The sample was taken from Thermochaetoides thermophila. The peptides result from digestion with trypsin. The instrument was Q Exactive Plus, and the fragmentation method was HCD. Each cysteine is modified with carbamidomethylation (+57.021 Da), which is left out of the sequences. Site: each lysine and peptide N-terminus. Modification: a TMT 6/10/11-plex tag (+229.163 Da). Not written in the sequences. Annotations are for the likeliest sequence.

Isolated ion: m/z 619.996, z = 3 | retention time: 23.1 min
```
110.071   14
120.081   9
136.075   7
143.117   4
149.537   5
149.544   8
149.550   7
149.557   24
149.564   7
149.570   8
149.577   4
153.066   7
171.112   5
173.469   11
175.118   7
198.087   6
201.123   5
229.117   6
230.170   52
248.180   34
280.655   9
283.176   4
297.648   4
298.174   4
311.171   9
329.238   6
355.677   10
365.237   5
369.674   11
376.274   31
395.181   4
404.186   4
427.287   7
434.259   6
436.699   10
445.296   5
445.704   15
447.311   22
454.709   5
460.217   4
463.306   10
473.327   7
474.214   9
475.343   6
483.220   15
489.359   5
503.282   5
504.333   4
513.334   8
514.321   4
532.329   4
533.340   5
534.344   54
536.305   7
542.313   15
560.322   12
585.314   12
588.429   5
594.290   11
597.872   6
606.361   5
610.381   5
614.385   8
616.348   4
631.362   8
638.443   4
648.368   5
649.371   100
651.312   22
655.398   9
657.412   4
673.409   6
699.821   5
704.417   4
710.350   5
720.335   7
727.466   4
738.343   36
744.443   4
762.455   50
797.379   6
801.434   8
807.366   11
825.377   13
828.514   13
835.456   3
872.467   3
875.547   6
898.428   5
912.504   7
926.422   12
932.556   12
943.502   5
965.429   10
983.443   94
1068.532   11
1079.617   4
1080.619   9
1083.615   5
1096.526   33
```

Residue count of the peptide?
Length: 14 residues.

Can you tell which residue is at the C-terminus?
Alanine, written A.

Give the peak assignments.
447.311  y2
534.344  y3
649.371  y4
762.455  y5
875.547  y6
932.556  y7
434.259  b2
594.290  b3
651.312  b4
738.343  b5
825.377  b6
926.422  b7
983.443  b8
1096.526  b9
631.362  y4-H2O
744.443  y5-H2O
720.335  b5-H2O
807.366  b6-H2O
965.429  b8-H2O
710.350  a5
797.379  a6
898.428  a7
1068.532  a9
143.117  GL-CO internal
171.112  GL internal
201.123  LD-CO internal
229.117  LD internal
427.287  SK-H2O internal
445.296  SK internal
542.313  DSK-H2O internal
560.322  DSK internal
673.409  LDSK internal
120.081  immonium F
230.170  cleaved tag

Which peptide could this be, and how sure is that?
GFCGSSTGLLDSKA - confident, 99%

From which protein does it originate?
Allergen Asp f 4 (CTHT_0055620, G0SC22, Chaetomium thermophilum), residues 83 to 96.

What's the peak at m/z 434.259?
m/z 434.259 is identified as b2, representing the first 2 residues (GF), charge 1+.

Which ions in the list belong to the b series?
b2, b3, b4, b5, b6, b7, b8 and b9.

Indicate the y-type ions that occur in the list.
y2, y3, y4, y5, y6 and y7.